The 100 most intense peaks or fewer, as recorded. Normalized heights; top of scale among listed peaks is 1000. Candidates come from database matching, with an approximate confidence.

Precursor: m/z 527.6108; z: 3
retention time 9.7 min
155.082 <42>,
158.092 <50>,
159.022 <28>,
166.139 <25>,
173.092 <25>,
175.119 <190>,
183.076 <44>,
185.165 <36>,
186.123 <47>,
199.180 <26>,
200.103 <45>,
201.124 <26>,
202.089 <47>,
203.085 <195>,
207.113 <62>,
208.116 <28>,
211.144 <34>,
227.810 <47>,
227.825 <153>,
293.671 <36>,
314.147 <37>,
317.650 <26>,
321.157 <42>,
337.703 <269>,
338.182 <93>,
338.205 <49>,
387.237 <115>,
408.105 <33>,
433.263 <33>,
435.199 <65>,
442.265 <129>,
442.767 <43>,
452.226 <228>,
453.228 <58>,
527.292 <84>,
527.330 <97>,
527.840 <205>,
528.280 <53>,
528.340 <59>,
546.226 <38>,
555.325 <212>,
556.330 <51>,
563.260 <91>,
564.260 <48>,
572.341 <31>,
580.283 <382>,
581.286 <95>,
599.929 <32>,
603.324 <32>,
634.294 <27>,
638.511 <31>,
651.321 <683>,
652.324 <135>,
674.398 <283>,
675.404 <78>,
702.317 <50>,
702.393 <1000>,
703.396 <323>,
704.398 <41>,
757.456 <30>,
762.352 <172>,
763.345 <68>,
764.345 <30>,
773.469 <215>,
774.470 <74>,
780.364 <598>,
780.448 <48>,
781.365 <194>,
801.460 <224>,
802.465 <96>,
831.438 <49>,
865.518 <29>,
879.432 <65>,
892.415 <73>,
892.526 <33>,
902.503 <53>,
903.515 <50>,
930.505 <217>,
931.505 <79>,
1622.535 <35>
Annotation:
- y1, 175.12
- y2, 338.18
- y3, 452.23
- y4, 580.28
- y5, 651.32
- y6, 780.36
- y7, 879.43
- b5, 555.33
- b6, 702.39
- b7, 801.46
- b8, 930.51
- y1-NH3, 158.09
- y2-NH3, 321.16
- y3-NH3, 435.20
- y4-NH3, 563.26
- y5-NH3, 634.29
- y5-NH3++, 317.65
- y6-H2O, 762.35
- a2, 185.17
- a5, 527.33
- a6, 674.40
- a7, 773.47
- int. AQ, 200.10
- int. AQN, 314.15
- y3 isotope, 453.23
- b5 isotope, 556.33
- y4-NH3 isotope, 564.26
- y4 isotope, 581.29
- y5 isotope, 652.32
- a6 isotope, 675.40
- b6 isotope, 703.40
- b6 2nd isotope, 704.40
- a7 isotope, 774.47
- y6 isotope, 781.37
- b7 isotope, 802.47
- b8 isotope, 931.51
Hits: {"VIRDAFVEAQNYR": 0.99}
Calculated monoisotopic mass: 1579.8107 Da | Precursor error: -0.1 ppm | Explained intensity: 71% | Neutral mass: 1579.811 Da

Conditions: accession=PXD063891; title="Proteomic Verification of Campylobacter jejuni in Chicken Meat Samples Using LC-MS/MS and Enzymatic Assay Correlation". Sample details: material: bacterial colonies isolated from retail chicken meat; medium: selective agar, microaerobic, 37 °C; extract: whole-cell lysate, in-gel trypsin digest. The protein sample was treated with trypsin for digestion. The instrument used was Orbitrap Exploris 240.